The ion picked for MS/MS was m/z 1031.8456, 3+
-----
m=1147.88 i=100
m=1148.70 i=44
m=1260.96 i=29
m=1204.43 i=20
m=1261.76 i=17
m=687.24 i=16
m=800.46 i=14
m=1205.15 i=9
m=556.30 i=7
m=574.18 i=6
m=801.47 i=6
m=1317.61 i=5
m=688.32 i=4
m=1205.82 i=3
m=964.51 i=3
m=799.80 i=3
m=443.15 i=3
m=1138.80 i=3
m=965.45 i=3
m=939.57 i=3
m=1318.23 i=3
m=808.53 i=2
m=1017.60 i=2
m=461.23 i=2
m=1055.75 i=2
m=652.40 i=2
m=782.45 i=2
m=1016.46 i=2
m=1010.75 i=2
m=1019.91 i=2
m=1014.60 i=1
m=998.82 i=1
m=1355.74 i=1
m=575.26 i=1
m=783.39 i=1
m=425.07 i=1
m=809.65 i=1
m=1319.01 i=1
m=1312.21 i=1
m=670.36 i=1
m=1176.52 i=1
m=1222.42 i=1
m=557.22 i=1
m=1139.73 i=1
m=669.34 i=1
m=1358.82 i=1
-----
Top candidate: (+43.01)-DSNTILLPSNPGDVTSMVAQAMGVYGALTK
Posterior probability: 35%
Could also be: none
Precursor neutral mass: 3092.515 Da
Peak assignments:
ion	m/z
y23++	1147.88
y25++	1260.96
y24++	1204.43
b6	687.24
b7	800.46
b5-H2O	556.30
b5	574.18
b7 13C	801.47
b6 13C	688.32
b4-H2O	443.15
y9	939.57
y8	808.53
b5 13C	575.26
y8 13C	809.65
b5-H2O 13C	557.22

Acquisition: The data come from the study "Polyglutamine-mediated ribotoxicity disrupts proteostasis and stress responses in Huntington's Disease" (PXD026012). Species in the dataset: Homo sapiens and Mus musculus. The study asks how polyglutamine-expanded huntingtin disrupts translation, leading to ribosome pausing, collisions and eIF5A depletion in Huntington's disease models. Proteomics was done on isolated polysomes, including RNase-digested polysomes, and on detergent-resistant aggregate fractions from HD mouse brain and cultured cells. Recorded for this sample: method: CID, ion trap MS/MS peak list (MaxQuant). The proteins were cleaved with trypsin. Fragment m/z values are accurate only to about 0.5.